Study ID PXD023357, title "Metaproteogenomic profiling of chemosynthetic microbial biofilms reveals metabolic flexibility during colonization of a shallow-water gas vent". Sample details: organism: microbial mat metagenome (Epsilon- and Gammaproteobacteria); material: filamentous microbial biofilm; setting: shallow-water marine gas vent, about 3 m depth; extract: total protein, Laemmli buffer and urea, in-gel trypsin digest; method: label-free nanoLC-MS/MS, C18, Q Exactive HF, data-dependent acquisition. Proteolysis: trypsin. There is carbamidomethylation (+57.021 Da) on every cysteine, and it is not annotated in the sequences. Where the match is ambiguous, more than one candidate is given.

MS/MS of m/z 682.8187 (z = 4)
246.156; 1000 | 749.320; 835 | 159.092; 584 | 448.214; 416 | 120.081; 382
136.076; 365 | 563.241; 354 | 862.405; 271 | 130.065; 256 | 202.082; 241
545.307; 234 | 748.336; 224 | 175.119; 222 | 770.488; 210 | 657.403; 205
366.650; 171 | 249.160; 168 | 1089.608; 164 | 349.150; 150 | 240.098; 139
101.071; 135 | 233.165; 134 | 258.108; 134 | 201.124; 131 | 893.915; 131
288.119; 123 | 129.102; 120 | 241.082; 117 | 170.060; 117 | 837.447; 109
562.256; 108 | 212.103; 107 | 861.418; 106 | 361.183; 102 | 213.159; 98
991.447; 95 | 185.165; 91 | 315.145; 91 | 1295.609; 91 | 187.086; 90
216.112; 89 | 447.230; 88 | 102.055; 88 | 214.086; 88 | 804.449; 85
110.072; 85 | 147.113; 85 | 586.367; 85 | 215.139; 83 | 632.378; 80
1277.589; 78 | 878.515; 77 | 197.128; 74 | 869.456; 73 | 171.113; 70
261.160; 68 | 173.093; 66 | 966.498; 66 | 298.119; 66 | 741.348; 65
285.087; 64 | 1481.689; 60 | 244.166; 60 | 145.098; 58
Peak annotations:
imm(Q)	101.071
imm(E)	102.055
imm(H)	110.072
imm(F)	120.081
imm(Y)	136.076
imm(W)	159.092
y1	175.119
b2	202.082
int(QE-H2O)	240.098
y2	246.156
int(QE)	258.108
int(WQ)	315.145
b3	349.150
y3	361.183
y6-NH3++	366.650
y4	448.214
y5	563.241
b12++	741.348
y6	749.320
y7	862.405
y8	991.447
b11	1295.609
b12	1481.689
Call: SNFM(+15.99)SYLIHSVWQQEIWDSN(+0.98)AR (90%) / SNFMSYLIH(+15.99)SVWQQEIWDSN(+0.98)AR (5%)
Same sequence; the site is what is uncertain.
Modifications: oxidation on M4 and deamidation on N20 | Formula: C122H174N32O38S | Precursor error: +2.5 ppm | Explained intensity: 57% | Backbone bonds with an ion: 12 of 21 | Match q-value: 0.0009 | Measured neutral mass: 2727.246 Da